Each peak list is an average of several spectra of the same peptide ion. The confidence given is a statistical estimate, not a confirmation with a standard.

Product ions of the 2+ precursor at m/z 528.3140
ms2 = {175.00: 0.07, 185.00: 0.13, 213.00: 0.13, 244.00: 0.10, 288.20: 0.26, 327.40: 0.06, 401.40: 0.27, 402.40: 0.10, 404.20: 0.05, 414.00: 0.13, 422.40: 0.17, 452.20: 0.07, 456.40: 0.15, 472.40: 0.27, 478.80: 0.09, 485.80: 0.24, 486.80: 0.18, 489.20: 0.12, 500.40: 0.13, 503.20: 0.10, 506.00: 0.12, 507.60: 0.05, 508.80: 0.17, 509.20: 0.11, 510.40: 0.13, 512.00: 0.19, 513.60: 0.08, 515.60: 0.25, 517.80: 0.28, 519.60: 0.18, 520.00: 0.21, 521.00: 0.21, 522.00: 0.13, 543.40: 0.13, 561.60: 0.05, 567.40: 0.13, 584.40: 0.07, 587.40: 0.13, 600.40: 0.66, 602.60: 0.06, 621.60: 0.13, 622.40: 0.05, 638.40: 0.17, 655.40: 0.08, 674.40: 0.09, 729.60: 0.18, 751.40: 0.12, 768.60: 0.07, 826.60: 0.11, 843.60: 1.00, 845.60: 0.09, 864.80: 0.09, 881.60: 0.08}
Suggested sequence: IVNEGAAILR
Reliability: 99%
Alternative assignments: none
Modifications: none; Monoisotopic mass: 1054.6135 Da; Share of listed intensity explained: 49%; Cleavages seen: 8 of 9; Residues whose order the peaks leave open: I1-V2
Interpreted peaks: y1 (175.00) | y2 (288.20) | b3 (327.40) | y3 (401.40) | y8²⁺ (422.40) | b4 (456.40) | y4 (472.40) | precursor-H2O²⁺ (519.60) | y5 (543.40) | b6-NH3 (567.40) | b6 (584.40) | y6 (600.40) | b7-NH3 (638.40) | b7 (655.40) | y7 (729.60) | b8-NH3 (751.40) | b8 (768.60) | y8 (843.60) | b9 (881.60)

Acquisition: The sample was prepared from Danio rerio. Fragmentation was carried out by CID. Fragment tolerance: 0.5 m/z.